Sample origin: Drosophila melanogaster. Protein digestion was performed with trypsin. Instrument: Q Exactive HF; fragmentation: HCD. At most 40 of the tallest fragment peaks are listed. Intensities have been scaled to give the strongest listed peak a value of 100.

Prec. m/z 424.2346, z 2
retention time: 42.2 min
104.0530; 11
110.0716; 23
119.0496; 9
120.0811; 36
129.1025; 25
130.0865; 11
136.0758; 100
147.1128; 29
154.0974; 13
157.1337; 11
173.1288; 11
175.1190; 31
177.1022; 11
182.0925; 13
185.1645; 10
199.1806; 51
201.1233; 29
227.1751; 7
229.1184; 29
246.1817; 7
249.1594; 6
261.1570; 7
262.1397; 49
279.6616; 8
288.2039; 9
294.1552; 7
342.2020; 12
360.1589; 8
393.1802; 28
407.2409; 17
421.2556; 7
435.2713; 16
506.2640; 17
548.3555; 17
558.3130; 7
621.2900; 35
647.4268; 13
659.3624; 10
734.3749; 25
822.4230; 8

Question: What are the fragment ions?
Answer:
- 147.1128: y1 +K
- 262.1397: y2 +D
- 393.1802: y3 +M
- 506.2640: y4 +L
- 621.2900: y5 +D
- 734.3749: y6 +L
- 227.1751: b2 +IL
- 342.2020: b3 +D
- 129.1025: y1-H2O
- 130.0865: y1-NH3
- 199.1806: a2
- 360.1589: int. DLM
- 104.0530: M immonium

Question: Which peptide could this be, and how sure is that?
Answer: ILDLMDK - very strong, 99%